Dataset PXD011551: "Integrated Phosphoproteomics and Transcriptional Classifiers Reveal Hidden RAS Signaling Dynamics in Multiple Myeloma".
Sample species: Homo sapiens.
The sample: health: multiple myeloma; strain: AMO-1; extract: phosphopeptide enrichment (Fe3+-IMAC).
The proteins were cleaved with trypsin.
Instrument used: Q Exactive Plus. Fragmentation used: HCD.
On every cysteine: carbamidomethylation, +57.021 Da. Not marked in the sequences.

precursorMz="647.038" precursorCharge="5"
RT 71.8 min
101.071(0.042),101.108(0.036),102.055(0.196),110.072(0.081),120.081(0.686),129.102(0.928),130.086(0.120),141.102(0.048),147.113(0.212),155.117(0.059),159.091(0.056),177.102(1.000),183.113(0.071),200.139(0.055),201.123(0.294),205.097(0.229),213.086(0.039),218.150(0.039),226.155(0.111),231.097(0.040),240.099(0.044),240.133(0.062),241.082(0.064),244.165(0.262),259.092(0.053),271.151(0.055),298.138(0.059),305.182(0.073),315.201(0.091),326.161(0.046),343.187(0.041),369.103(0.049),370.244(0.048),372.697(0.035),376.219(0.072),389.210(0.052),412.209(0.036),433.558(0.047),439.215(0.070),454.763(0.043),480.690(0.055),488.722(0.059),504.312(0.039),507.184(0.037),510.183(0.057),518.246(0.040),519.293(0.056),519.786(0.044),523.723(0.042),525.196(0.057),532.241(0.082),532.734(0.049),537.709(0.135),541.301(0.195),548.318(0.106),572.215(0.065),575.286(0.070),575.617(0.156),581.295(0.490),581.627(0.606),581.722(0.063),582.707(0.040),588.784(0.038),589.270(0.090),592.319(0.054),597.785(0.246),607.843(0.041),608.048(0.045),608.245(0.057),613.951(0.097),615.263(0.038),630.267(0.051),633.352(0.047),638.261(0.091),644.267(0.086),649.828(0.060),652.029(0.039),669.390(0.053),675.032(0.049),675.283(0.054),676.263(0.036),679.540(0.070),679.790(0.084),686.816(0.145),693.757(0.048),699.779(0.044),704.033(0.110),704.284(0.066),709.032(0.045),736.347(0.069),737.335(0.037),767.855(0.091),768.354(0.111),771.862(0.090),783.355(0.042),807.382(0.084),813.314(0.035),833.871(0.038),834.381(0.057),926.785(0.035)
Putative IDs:
#1 GFEEEHKDS(ph)DDDS(ph)S(ph)DDEQEKKPEAPK: fair, 75%
Observed mass: 3230.154 Da
Annotation: 101.071 immonium Q, 101.108 immonium K, 102.055 immonium E, 110.072 immonium H, 120.081 immonium F, 129.102 y1-H2O, 130.086 y1-NH3, 147.113 y1, 177.102 a2, 205.097 b2, 226.155 y2-H2O, 244.165 y2, 271.151 y5++, 298.138 internal-PEA, 315.201 y3, 433.558 y11+++, 454.763 y8-H2O++, 525.196 internal-EEEH, 541.301 y5, 592.319 y10++, 649.828 y11++, 669.390 y6, 693.757 b12-H3PO4++